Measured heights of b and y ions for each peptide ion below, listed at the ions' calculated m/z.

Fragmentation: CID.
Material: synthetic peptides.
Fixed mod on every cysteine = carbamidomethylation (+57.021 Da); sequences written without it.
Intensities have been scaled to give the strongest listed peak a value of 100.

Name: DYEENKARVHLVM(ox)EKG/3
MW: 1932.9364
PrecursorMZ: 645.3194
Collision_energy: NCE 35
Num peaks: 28
204.134 3 y_2
240.610 10 y_4^2+
279.098 10 b_2
333.177 3 y_3
408.140 5 b_3
415.215 3 y_7^2+
480.212 8 y_4
503.733 15 b_8^2+
537.183 8 b_4
542.800 8 y_9^2+
553.267 33 b_9^2+
578.319 23 y_10^2+
579.281 21 y_5
621.797 31 b_10^2+
678.339 28 b_11^2+
692.365 13 y_6
699.388 33 y_12^2+
727.873 28 b_12^2+
763.909 28 y_13^2+
779.321 5 b_6
801.391 44 b_13^2+
828.430 72 y_14^2+
829.424 18 y_7
850.358 3 b_7
865.912 100 b_14^2+
928.492 5 y_8
929.959 3 b_15^2+
1105.527 3 b_9

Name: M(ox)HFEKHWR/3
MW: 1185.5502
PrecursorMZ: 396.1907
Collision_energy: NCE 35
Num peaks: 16
175.119 7 y_1
249.632 100 y_3^2+
285.102 16 b_2
313.680 23 y_4^2+
345.157 4 b_5^2+
361.198 34 y_2
378.201 9 y_5^2+
413.687 5 b_6^2+
432.170 7 b_3
451.735 50 y_6^2+
498.257 39 y_3
506.727 5 b_7^2+
520.265 34 y_7^2+
561.213 23 b_4
626.352 2 y_4
689.308 12 b_5

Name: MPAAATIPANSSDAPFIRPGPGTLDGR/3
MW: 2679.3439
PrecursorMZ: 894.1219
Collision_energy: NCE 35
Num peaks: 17
371.175 2 b_4
442.212 2 b_5
543.260 2 b_6
656.344 6 b_7
691.881 1 y_13^2+
727.399 13 y_14^2+
871.945 1 y_17^2+
964.485 2 y_19^2+
1013.011 100 y_20^2+
1069.553 11 y_21^2+
1120.077 25 y_22^2+
1155.595 15 y_23^2+
1191.114 6 y_24^2+
1225.113 3 b_25^2+
1226.633 4 y_25^2+
1227.567 7 b_13
1453.791 1 y_14